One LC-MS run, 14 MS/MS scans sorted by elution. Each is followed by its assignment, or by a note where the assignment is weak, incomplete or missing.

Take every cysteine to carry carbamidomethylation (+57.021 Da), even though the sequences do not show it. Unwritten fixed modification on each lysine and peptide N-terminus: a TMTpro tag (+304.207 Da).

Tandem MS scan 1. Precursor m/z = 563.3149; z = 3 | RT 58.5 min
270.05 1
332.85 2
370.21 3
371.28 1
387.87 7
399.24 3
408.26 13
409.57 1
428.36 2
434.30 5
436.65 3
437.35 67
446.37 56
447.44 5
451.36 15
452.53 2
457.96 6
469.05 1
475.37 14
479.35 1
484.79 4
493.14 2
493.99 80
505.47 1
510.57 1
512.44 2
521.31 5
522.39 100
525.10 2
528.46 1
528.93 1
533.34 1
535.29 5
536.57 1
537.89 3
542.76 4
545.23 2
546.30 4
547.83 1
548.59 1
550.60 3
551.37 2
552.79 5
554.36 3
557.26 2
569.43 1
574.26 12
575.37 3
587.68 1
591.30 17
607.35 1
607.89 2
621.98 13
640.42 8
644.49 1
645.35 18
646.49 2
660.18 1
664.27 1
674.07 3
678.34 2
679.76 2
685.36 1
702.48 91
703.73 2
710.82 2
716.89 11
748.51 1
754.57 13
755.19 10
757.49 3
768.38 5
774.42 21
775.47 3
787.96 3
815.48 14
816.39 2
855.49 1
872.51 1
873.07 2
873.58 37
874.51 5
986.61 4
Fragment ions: y4 at 446.37; y5 at 574.26; y7 at 702.48; y8 at 815.48; y8^2 at 408.26; y9^2 at 457.96; b2 at 475.37; b5 at 774.42; b6 at 873.58; b6^2 at 437.35; b7 at 986.61; b7^2 at 493.99; b10^2 at 621.98; y10^2 or b8^2 at 522.39; y6 or b4 at 645.35; y5 M+1 at 575.37; b5 M+1 at 775.47; y8 M+1 at 816.39; b6 M+1 at 874.51
Peptide call: GIP[Oxidation]GEVLGAQP[Oxidation]GTR
Posterior probability: 60%
Measured neutral mass: 1686.923 Da

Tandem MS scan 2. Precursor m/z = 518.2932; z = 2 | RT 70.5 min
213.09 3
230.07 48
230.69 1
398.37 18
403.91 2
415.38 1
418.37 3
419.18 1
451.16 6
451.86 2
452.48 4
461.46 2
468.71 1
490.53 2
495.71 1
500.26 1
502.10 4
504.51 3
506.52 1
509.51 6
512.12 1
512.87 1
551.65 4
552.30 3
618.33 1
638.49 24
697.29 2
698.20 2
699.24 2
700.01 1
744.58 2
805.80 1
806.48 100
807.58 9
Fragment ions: y2 at 230.07; y4 at 398.37; b1 at 418.37; b3 at 638.49; b5 at 806.48; y2-NH3 at 213.09; prec-H2O^2 at 509.51; b1 M+1 at 419.18; b5 M+1 at 807.58
Peptide call: IGYPAPN
Posterior probability: 85%
Theoretical neutral mass: 1034.5721 Da; Share of listed intensity explained: 80%; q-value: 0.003; Measured neutral mass: 1034.572 Da; Peptide ends: one end was not made by the enzyme; Order not shown by the fragments: G2-Y3, P4-A5, P6-N7

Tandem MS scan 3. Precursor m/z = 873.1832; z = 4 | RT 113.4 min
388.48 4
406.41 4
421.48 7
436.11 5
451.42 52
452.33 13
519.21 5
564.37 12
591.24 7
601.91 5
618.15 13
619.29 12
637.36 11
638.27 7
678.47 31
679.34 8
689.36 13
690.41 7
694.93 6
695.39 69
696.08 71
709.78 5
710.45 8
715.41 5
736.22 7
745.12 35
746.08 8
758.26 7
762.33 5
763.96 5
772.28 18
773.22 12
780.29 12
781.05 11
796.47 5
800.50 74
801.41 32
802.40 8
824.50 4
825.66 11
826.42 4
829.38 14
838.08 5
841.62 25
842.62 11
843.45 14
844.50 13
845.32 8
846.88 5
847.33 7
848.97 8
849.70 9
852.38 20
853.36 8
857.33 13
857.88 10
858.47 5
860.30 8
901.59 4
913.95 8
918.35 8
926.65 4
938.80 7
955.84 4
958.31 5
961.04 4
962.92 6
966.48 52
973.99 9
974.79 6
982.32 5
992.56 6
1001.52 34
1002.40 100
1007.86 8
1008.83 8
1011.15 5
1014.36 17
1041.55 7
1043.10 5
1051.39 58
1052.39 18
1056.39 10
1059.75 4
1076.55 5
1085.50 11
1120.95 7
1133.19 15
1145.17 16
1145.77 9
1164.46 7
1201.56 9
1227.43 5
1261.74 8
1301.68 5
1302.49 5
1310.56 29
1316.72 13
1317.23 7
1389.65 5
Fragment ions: y1 at 451.42; y2 at 564.37; y3 at 678.47; y4 at 841.62; y7 at 1201.56; y12^2 at 857.88; y14^2 at 966.48; y15^2 at 1001.52; y16^2 at 1051.39; y20^2 at 1261.74; y21^2 at 1310.56; b1 at 406.41; b3 at 637.36; b4 at 800.50; b10 at 1389.65; b10^2 at 695.39; b11^2 at 745.12; b16^2 at 973.99; b19^2 at 1145.17; y1 M+1 at 452.33; y3 M+1 at 679.34; b4 M+1 at 801.41; y4 M+1 at 842.62
Peptide call: TCAYAPSGNYVACGGLDNICSIYNLK
Posterior probability: 99%
Theoretical neutral mass: 3488.7024 Da; Share of listed intensity explained: 44%; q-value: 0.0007; Measured neutral mass: 3488.704 Da; Peptide ends: one end was not made by the enzyme; Order not shown by the fragments: C2-A3, S7-Y10, C13-G14, G15-L16, D17-I19, C20-I22

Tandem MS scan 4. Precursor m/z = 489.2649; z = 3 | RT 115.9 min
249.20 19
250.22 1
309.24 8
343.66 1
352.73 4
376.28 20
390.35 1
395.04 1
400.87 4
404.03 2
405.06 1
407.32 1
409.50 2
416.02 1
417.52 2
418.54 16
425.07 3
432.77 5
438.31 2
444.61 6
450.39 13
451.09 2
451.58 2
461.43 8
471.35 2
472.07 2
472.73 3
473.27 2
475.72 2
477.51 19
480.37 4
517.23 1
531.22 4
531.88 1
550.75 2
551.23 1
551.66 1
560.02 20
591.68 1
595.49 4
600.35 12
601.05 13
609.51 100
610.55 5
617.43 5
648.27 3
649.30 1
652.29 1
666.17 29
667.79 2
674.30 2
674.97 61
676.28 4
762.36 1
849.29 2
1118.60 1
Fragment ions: y2 at 249.20; y6 at 648.27; y8 at 849.29; b1 at 418.54; b3 at 617.43; b6^2 at 438.31; b8^2 at 560.02; b9^2 at 609.51; b10^2 at 674.97; b5-H2O^2 at 400.87; b10-H2O^2 at 666.17; a2 at 461.43; b3-NH3 or b9-H2O^2 at 600.35; y6 M+1 at 649.30
Peptide call: LAQSNGWGVMV
Posterior probability: 90%
Theoretical neutral mass: 1464.7720 Da; Share of listed intensity explained: 65%; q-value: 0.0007; Measured neutral mass: 1464.773 Da; Peptide ends: one end was not made by the enzyme; Order not shown by the fragments: A2-Q3, S4-N5, W7-G8

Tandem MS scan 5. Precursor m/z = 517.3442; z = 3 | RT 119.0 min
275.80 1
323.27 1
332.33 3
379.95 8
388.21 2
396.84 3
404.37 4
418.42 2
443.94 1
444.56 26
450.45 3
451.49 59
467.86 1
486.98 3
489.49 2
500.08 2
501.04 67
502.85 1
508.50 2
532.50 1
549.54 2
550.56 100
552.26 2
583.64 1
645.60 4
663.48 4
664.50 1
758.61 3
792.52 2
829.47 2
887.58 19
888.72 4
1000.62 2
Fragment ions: y1 at 451.49; y3 at 663.48; y3^2 at 332.33; y4^2 at 396.84; b4 at 758.61; b4^2 at 379.95; b5 at 887.58; b6^2 at 501.04; b5^2 or y5-H2O^2 at 444.56; y2 or b7^2 at 550.56; y3 M+1 at 664.50; b5 M+1 at 888.72
Peptide call: LNILEIVK
Posterior probability: 99%
Theoretical neutral mass: 1549.0100 Da; Share of listed intensity explained: 88%; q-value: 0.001; Measured neutral mass: 1549.011 Da; Order not shown by the fragments: L1-L4

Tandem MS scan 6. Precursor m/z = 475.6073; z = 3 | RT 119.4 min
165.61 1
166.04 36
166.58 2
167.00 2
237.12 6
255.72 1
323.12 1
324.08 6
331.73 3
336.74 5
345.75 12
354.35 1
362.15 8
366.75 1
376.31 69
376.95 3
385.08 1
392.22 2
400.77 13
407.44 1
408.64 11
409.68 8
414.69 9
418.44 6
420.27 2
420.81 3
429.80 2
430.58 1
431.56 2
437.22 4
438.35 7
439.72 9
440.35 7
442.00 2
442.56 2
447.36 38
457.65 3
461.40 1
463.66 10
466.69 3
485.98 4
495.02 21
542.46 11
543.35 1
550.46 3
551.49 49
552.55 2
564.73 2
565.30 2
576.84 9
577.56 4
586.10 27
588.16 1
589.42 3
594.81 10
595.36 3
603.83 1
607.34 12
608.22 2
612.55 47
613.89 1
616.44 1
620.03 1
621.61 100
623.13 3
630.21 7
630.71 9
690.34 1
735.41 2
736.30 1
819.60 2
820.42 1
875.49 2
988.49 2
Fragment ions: y1 at 166.04; y2 at 237.12; y3 at 324.08; y4 at 437.22; y5 at 550.46; y6 at 607.34; b1 at 418.44; b3 at 589.42; b4^2 at 345.75; b6^2 at 438.35; b7^2 at 495.02; b8^2 at 551.49; b9^2 at 594.81; b10^2 at 630.71; b5-H2O^2 at 400.77; b7-H2O^2 at 485.98; b8-H2O^2 at 542.46; b9-H2O^2 at 586.10; b10-H2O^2 at 621.61; a2 at 447.36; y6 M+1 at 608.22
Peptide call: LGNTQGIISAF
Posterior probability: 90%
Theoretical neutral mass: 1423.7996 Da; Share of listed intensity explained: 58%; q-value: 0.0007; Measured neutral mass: 1423.800 Da; Peptide ends: one end was not made by the enzyme; Order not shown by the fragments: G2-N3

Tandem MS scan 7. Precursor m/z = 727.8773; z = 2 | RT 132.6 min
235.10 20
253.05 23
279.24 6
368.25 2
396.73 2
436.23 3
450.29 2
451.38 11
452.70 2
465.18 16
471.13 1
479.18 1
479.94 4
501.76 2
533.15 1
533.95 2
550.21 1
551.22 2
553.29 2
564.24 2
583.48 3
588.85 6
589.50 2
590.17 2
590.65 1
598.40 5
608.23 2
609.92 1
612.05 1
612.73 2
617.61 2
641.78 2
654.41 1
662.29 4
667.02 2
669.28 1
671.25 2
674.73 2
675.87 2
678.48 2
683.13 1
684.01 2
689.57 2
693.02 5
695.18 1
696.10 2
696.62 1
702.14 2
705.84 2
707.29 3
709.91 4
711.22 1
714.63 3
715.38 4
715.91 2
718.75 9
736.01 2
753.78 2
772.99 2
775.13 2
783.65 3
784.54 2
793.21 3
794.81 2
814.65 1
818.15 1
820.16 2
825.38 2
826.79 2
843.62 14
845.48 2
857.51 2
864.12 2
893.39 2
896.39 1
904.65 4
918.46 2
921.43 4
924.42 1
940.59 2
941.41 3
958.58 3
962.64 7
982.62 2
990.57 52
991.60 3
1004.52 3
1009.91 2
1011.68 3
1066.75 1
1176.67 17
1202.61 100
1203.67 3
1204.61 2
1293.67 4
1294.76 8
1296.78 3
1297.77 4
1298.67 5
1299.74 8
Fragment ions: y2 at 253.05; y4 at 465.18; b1 at 436.23; b4 at 843.62; b5 at 990.57; b7 at 1202.61; b8 at 1299.74; y2-H2O at 235.10; y6-H2O at 707.29; b4-H2O at 825.38; a5 at 962.64; prec-H2O^2 at 718.75; b5 M+1 at 991.60; b7 M+1 at 1203.67
Peptide call: MFFLFPDPH
Posterior probability: 99%
Theoretical neutral mass: 1453.7389 Da; Share of listed intensity explained: 54%; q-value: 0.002; Measured neutral mass: 1453.740 Da; Peptide ends: one end was not made by the enzyme; Order not shown by the fragments: F2-L4, P6-D7

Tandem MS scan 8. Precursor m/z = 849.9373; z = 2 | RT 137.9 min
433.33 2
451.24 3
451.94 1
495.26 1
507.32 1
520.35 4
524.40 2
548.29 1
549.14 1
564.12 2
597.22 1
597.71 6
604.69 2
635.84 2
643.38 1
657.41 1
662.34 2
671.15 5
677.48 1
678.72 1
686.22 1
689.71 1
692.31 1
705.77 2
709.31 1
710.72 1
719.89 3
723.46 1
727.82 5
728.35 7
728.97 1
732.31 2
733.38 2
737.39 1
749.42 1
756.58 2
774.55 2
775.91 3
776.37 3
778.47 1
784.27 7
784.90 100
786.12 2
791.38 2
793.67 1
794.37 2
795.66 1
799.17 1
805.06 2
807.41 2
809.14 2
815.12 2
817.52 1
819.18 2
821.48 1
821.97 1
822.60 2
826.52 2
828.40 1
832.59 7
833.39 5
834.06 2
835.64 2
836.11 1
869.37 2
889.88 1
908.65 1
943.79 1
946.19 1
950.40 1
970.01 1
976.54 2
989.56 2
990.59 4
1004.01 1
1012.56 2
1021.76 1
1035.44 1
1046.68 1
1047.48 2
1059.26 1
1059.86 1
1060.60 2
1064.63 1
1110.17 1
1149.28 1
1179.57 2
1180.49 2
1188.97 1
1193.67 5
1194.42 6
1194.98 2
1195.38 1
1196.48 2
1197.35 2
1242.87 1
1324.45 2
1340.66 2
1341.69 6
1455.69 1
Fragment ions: b3 at 520.35; b5 at 732.31; b7 at 989.56; b9 at 1193.67
Peptide call: AGSPDQEGFFNLL
Posterior probability: 85%
Theoretical neutral mass: 1697.8585 Da; Share of listed intensity explained: 4%; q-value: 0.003; Measured neutral mass: 1697.860 Da; Peptide ends: one end was not made by the enzyme; Order not shown by the fragments: A1-S3, P4-D5, Q6-E7, G8-F9, F10-L13

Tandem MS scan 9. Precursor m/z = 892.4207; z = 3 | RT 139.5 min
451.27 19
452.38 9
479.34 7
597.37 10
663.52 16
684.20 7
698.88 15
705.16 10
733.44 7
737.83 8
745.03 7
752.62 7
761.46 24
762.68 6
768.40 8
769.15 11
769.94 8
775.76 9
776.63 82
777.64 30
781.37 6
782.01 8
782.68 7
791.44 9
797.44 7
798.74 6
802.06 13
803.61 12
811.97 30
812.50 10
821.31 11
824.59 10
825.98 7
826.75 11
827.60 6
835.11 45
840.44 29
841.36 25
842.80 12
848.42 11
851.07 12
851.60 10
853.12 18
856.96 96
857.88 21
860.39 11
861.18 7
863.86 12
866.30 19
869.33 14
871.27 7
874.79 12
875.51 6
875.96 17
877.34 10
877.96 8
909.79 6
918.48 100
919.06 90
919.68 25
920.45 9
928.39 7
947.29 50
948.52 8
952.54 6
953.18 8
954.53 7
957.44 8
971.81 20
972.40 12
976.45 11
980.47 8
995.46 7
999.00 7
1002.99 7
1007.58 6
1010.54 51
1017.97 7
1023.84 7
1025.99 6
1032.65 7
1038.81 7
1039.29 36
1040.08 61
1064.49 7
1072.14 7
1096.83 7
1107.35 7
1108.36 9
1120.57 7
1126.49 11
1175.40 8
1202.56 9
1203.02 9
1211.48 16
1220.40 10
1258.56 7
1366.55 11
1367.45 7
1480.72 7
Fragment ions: y6 at 597.37; y8 at 840.44; b5 at 957.44; b6 at 1120.57; b8 at 1366.55; b9 at 1480.72; b10^2 at 776.63; b11^2 at 811.97; b12^2 at 869.33; b13^2 at 918.48; b14^2 at 947.29; b15^2 at 1040.08; b17^2 at 1126.49; b19^2 at 1220.40; b8 M+1 at 1367.45
Peptide call: VYINYYDMNAANVGWN[Deamidated]GSTFA
Posterior probability: 75%
Measured neutral mass: 2674.240 Da

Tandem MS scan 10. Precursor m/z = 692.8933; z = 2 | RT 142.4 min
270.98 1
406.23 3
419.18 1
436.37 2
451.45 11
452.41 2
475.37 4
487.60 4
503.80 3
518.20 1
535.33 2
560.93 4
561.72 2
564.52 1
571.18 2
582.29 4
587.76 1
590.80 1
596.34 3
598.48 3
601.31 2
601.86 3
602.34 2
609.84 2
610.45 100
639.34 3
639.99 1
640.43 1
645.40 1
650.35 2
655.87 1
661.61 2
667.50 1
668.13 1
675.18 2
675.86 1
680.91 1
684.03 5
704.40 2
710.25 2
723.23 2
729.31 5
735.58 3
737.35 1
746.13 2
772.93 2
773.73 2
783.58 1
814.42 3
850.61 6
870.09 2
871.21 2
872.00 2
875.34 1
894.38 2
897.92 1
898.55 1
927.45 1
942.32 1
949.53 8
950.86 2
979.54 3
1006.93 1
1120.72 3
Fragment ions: y4 at 436.37; y7 at 735.58; y9 at 979.54; b1 at 406.23; b5 at 850.61; b6 at 949.53; b8 at 1120.72; a2 at 475.37; prec-H2O^2 at 684.03
Peptide call: TPFSLVGNVF
Posterior probability: 90%
Theoretical neutral mass: 1383.7723 Da; Share of listed intensity explained: 15%; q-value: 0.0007; Measured neutral mass: 1383.772 Da; Peptide ends: one end was not made by the enzyme; Order not shown by the fragments: P2-F3, S4-L5, G7-N8, V9-F10

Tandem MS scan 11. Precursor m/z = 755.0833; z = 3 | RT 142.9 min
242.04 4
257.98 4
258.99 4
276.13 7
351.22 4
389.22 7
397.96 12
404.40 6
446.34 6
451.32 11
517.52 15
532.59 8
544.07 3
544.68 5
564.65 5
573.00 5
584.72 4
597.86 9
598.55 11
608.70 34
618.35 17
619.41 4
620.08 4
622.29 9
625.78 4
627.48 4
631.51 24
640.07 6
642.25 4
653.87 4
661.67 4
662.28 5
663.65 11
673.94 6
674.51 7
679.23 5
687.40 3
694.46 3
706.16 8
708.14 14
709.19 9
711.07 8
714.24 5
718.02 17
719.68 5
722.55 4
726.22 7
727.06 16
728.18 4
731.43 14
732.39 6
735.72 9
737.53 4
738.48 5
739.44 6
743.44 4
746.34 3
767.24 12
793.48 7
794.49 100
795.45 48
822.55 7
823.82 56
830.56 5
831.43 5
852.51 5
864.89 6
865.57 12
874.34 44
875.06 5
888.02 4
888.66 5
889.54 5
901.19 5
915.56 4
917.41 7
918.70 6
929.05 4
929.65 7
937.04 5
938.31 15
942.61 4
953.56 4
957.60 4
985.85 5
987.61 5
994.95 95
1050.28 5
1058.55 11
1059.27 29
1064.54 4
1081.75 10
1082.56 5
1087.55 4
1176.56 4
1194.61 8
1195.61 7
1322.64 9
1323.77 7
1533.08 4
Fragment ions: y2 at 276.13; y3 at 389.22; y5 at 618.35; y6 at 731.43; y7 at 830.56; y11 at 1176.56; b1 at 404.40; b3 at 631.51; b4 at 794.49; b4^2 at 397.96; b9^2 at 608.70; b10^2 at 673.94; b12^2 at 767.24; b13^2 at 823.82; b14^2 at 874.34; b15^2 at 938.31; b16^2 at 994.95; b17^2 at 1058.55; y5 M+1 at 619.41; y6 M+1 at 732.39; b4 M+1 at 795.45
Peptide call: VQVYPPVGAMSVLTQLQE
Posterior probability: 99%
Theoretical neutral mass: 2262.2254 Da; Share of listed intensity explained: 51%; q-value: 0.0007; Measured neutral mass: 2262.228 Da; Peptide ends: one end was not made by the enzyme; Order not shown by the fragments: Q2-V3, P5-V7, G8-A9

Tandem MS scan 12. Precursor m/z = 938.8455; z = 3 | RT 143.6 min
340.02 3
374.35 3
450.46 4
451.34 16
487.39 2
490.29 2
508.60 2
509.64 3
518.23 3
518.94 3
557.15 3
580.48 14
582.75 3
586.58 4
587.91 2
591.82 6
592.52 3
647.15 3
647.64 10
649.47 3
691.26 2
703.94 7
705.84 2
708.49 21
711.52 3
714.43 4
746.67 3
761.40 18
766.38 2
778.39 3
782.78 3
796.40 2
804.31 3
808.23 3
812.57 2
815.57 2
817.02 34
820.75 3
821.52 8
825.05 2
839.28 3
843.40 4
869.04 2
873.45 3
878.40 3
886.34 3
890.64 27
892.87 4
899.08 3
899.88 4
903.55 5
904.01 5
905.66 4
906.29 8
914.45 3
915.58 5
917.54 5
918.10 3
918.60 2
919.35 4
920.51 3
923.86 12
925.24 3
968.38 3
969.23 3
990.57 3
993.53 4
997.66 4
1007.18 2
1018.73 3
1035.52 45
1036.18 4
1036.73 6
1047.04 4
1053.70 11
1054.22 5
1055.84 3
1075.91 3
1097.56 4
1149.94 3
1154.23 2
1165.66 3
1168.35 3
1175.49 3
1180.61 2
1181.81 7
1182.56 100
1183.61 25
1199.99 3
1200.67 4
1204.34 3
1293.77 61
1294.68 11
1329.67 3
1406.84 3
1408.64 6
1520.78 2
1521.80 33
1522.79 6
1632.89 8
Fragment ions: y1 at 451.34; y2 at 580.48; y3 at 708.49; y4 at 821.52; y6 at 1097.56; y8 at 1293.77; y8^2 at 647.64; y9 at 1406.84; y11 at 1632.89; y11^2 at 817.02; y12^2 at 890.64; y14^2 at 990.57; b5 at 778.39; b8 at 1035.52; b11 at 1408.64; b12 at 1521.80; b12^2 at 761.40; b15^2 at 923.86; a1 at 374.35; b9 or b19^2 at 1182.56; y8 M+1 at 1294.68; b12 M+1 at 1522.79
Peptide call: PGGDFGTVFPEIPVEFLQEK
Posterior probability: 99%
Theoretical neutral mass: 2813.5137 Da; Share of listed intensity explained: 60%; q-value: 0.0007; Measured neutral mass: 2813.515 Da; Order not shown by the fragments: P1-F5, T7-V8, P10-E11, P13-V14

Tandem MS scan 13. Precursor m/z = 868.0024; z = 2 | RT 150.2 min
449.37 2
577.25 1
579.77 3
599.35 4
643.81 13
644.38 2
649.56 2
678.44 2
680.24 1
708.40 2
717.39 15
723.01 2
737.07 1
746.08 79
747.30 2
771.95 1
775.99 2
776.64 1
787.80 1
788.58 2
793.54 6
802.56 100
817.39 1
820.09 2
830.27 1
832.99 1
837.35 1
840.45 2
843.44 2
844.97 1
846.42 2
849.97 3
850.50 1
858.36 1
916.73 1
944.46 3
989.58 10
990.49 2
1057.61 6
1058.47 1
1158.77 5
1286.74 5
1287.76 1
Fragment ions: y7 at 678.44; y10 at 989.58; b6 at 944.46; b7 at 1057.61; b8 at 1158.77; b10 at 1286.74; b4 or b12^2 at 746.08; y10 M+1 at 990.49; b7 M+1 at 1058.47; b10 M+1 at 1287.76
Peptide call: QVDVPTLTGAFGIL
Posterior probability: 90%
Theoretical neutral mass: 1733.9888 Da; Share of listed intensity explained: 38%; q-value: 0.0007; Measured neutral mass: 1733.990 Da; Peptide ends: one end was not made by the enzyme; Order not shown by the fragments: Q1-V4, P5-T6, G9-A10, F11-L14

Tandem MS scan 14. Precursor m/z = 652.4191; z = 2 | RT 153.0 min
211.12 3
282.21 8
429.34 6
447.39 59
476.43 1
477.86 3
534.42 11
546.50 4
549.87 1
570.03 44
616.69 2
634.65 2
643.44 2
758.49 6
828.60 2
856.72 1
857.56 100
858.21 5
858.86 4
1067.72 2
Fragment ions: y4 at 447.39; y5 at 546.50; b4 at 758.49; b5 at 857.56; b7 at 1067.72; y4-H2O at 429.34
Peptide call: NILLVPIAF
Posterior probability: 85%
Theoretical neutral mass: 1302.8236 Da; Share of listed intensity explained: 66%; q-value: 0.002; Measured neutral mass: 1302.824 Da; Peptide ends: one end was not made by the enzyme; Order not shown by the fragments: N1-L4, P6-I7, A8-F9

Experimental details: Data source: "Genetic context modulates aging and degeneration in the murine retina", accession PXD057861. The sample analysed here came from Mus musculus. Conditions of this sample: material: retina; mixed conditions: nine mouse strains at 4, 12 and 18 months, both sexes, plus pooled carrier channel. Digestion was done with trypsin. Fragmentation was carried out by CID, with Orbitrap Eclipse as the instrument. Fragments were measured at unit resolution, so match them within 0.5 m/z.